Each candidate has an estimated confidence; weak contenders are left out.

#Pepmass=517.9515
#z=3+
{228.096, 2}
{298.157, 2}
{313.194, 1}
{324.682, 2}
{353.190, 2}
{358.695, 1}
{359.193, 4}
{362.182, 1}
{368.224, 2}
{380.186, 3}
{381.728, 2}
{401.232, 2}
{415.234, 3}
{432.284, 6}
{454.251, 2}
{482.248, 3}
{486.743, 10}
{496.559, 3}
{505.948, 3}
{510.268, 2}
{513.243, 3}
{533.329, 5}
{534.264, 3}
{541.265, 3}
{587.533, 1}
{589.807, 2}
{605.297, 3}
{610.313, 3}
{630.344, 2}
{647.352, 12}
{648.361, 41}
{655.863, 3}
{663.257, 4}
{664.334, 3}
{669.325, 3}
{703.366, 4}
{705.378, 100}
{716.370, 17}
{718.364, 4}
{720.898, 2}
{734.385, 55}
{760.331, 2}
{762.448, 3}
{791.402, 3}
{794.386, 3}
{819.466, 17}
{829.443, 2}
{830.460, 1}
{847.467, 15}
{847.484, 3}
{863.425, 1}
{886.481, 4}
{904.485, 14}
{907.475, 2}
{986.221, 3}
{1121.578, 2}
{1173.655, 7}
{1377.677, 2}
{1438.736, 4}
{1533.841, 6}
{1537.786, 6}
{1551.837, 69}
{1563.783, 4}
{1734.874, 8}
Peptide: IEHPGLSIGDTAK[+86.0368]K
Estimated confidence: 85%
Lower-ranked matches: IEHPGLSIGDTAKK[+86.0368] [5%]
Too few site-determining ions to place the modification firmly.
Modified residues: hydroxyisobutyrylation on K13 | Formula: C68H114N18O23 | Theoretical neutral mass: 1550.8304 Da | Bonds covered: 10 of 13 | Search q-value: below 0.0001 | Protein's organism: Mus musculus | Precursor neutral mass: 1550.833 Da
Peak labels (top candidate): 432.284 is y3+, 533.329 is y4+, 648.361 is y5+, 324.682 is y5++, 705.378 is y6+, 353.190 is y6++, 1438.736 is y13+, 380.186 is b3+, 534.264 is b5+, 647.352 is b6+, 734.385 is b7+, 847.467 is b8+, 904.485 is b9+, 510.268 is b10++, 703.366 is b13++, 630.344 is y5-H2O+, 362.182 is b3-H2O+, 716.370 is b7-H2O+, 358.695 is b7-H2O++, 829.443 is b8-H2O+, 415.234 is b8-H2O++, 886.481 is b9-H2O+, 1551.837 is parent+

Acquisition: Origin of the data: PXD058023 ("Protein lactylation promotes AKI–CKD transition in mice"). Species: Mus musculus. Recorded for this sample: material: kidney. The peptides result from digestion with trypsin. Instrument used: timsTOF Pro. Fragments with a clear isotope pattern were recalculated as singly charged ions.